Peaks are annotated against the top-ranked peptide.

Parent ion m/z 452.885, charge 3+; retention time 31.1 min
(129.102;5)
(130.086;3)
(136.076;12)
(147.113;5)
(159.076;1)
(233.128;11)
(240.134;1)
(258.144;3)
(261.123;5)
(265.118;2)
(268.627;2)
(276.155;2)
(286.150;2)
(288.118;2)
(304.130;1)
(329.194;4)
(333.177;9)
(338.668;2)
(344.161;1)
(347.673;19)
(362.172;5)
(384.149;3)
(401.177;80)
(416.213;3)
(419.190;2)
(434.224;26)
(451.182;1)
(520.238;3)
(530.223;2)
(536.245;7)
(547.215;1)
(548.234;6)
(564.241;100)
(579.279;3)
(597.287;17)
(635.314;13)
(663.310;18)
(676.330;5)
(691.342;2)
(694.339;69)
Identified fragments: y1 +K at 147.113; y2 +E at 276.155; y3 +G at 333.177; y4 +T at 434.224; y5 +Y at 597.287; y6 +P at 694.339; y6^2 at 347.673; b2 +RE at 286.150; b3 +D at 401.177; b4 +Y at 564.241; b5 +V at 663.310; y1-H2O at 129.102; y1-NH3 at 130.086; y2-H2O at 258.144; y4-H2O at 416.213; y5-H2O at 579.279; y6-H2O at 676.330; y6-H2O^2 at 338.668; b3-NH3 at 384.149; b4-NH3 at 547.215; a4 at 536.245; a5 at 635.314; internal-TG at 159.076; internal-PY-CO at 233.128; internal-PY at 261.123; internal-YT at 265.118; internal-TGE at 288.118; internal-PYT-H2O at 344.161; internal-PYT at 362.172; internal-PYTG at 419.190; internal-YTGE at 451.182; internal-PYTGE at 548.234; imm Y at 136.076
Top hit: REDYVPYTGEK, probability 0.99
Molecular formula: C60H89N15O21
From protein: Tropomodulin-3 (TMOD3, Q9NYL9)
Location: 83-93
Taxon: Homo sapiens
Observed mass: 1355.633 Da

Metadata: Sample: Homo sapiens. The data were collected using HCD fragmentation.